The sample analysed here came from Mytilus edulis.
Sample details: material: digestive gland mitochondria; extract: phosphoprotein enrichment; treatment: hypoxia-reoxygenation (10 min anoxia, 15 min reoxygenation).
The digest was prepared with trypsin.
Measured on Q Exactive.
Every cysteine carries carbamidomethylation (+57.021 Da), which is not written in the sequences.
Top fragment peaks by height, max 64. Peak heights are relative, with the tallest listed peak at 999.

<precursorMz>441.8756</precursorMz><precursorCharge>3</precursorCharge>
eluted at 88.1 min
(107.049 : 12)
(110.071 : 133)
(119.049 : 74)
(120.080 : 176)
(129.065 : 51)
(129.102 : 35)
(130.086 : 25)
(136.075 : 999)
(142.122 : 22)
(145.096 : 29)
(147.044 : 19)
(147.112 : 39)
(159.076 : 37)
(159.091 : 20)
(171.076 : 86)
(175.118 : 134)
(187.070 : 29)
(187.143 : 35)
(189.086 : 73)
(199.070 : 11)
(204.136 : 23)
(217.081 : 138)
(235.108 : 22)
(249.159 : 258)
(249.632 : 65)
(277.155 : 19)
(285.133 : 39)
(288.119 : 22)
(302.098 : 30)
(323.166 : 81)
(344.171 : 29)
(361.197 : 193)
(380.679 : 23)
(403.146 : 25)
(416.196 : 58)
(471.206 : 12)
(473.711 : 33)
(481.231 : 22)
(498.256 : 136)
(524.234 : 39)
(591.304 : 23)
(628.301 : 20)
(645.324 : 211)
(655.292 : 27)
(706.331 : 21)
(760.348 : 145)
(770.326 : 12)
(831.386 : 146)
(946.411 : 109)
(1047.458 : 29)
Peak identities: 175.118 -> y1 | 361.197 -> y2 | 498.256 -> y3 | 249.632 -> y3 2+ | 645.324 -> y4 | 323.166 -> y4 2+ | 760.348 -> y5 | 380.679 -> y5 2+ | 831.386 -> y6 | 416.196 -> y6 2+ | 946.411 -> y7 | 473.711 -> y7 2+ | 1047.458 -> y8 | 524.234 -> y8 2+ | 277.155 -> b2 | 344.171 -> y2-NH3 | 481.231 -> y3-NH3 | 628.301 -> y4-NH3 | 249.159 -> a2 | 159.076 -> int(DA-CO) | 187.070 -> int(DA) | 189.086 -> int(TD-CO) | 199.070 -> int(TD-H2O) | 217.081 -> int(TD) | 285.133 -> int(FH) | 288.119 -> int(TDA) | 302.098 -> int(DAD) | 403.146 -> int(TDAD) | 110.071 -> immonium H | 120.080 -> immonium F | 136.075 -> immonium Y | 159.091 -> immonium W
Putative peptide: YLTDADFHWR, 99%
Formula: C62H82N16O17
Theoretical neutral mass: 1322.6044 Da
Mass error: +0.4 ppm
Intensity explained: 86%
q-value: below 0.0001
Source protein: RMDN3 (MEDL_47983, A0A8S3TVW5)
Position in protein: 142-151
Residues whose order the peaks leave open: Y1-L2